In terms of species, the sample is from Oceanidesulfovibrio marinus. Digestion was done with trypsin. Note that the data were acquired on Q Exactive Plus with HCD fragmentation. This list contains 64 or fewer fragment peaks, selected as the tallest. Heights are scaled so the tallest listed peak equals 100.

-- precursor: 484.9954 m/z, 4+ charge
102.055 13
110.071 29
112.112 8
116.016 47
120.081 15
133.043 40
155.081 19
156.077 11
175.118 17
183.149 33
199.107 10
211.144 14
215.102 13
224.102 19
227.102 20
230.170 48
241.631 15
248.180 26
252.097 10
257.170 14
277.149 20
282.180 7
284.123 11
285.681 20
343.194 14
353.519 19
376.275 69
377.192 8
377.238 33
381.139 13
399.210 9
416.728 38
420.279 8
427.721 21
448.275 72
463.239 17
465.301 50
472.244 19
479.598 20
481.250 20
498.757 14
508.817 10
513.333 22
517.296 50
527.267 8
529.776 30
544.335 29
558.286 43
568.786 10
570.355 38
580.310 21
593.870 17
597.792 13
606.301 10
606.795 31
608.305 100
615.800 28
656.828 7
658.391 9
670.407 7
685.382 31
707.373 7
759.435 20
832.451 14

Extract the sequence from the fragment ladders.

Precursor m/z 484.9954 at 4+ works out to 1935.952 Da neutral mass.

Start at 19.018 (water plus a proton) and follow the y series from the C-terminus:
y1 376.275: +357.257 = K(+229.16)
y2 513.333: +137.058 = H
y3 570.355: +57.022 = G
y4 685.382: +115.027 = D
y5 832.451: +147.069 = F
Step from the final y ion to the whole peptide (MH+): 1104.51 = residues left unassigned

b series, reading in from the N-terminus, initial value a proton (1.007):
b1 377.238: +376.231 = F with the terminal +229.16
b2 448.275: +71.037 = A
b3 608.305: +160.030 = C(+57.02)
b4 707.373: +99.068 = V

b 707.373 plus y 832.451 differs from the neutral mass plus two protons by 398.14 = residues left unassigned

Together the steps give [TMT6plex]-FAC[Carbamidomethyl]V{398.14}FDGHK[TMT6plex], with each open stretch written as its mass.

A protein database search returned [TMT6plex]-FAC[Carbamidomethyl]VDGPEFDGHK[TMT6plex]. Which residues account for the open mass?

- DGPE: calculated 398.144, observed 398.14
Peptide mass: 1935.955 Da (calculated).

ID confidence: 99%
Assigned peaks: b3 at 608.305, b2 at 448.275, y1 at 376.275, cleaved tag at 230.170, y8 2+ at 558.286, imm C(cam) at 133.043, y3 at 570.355, y5 2+ at 416.728, b1 at 377.238, y9-H2O 2+ at 606.795, y4 at 685.382, y7 2+ at 529.776, imm H at 110.071, y9 2+ at 615.800, y2 at 513.333, a3 at 580.310, y3 2+ at 285.681, y6 2+ at 481.250, int(PE) at 227.102, int(GP) at 155.081, y6-H2O 2+ at 472.244, y7 3+ at 353.519, imm F at 120.081, y4 2+ at 343.194, y5 at 832.451, y2 2+ at 257.170, imm E at 102.055, int(VD) at 215.102, int(GPE) at 284.123, int(PE-CO) at 199.107, a2 at 420.279, b4 at 707.373